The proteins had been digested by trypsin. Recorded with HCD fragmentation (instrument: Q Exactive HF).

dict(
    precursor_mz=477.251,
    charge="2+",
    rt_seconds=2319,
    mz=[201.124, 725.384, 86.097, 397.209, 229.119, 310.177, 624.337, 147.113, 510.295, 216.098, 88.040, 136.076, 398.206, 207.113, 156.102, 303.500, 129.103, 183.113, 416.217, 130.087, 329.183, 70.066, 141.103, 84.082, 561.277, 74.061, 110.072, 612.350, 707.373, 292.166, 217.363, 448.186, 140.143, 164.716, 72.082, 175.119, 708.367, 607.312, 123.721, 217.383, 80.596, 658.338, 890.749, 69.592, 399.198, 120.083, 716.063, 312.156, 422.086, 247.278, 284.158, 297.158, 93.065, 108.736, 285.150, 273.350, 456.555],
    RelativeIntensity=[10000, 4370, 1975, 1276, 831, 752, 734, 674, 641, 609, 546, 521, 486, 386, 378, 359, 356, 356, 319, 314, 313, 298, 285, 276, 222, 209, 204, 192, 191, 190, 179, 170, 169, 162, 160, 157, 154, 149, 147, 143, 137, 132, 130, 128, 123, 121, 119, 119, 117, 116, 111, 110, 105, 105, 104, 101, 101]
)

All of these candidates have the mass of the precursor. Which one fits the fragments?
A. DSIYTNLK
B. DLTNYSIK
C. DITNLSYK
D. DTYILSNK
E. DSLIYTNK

(C)
Matched b and y fragment ions: 1 for A, 5 for B, 7 for C, 1 for D and 1 for E.

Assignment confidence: 99%
Ion assignments: 74.061 (T immonium), 84.082 (K-17 immonium), 86.097 (L/I immonium), 88.040 (a1), 129.103 (y1-18), 130.087 (y1-17), 136.076 (Y immonium), 147.113 (y1), 201.124 (a2), 216.098 (internal-TN), 229.119 (b2), 292.166 (y2-18), 310.177 (y2), 312.156 (b3-18), 329.183 (internal-ITN), 397.209 (y3), 416.217 (internal-TNLS), 510.295 (y4), 607.312 (y5-17), 624.337 (y5), 707.373 (y6-18), 725.384 (y6)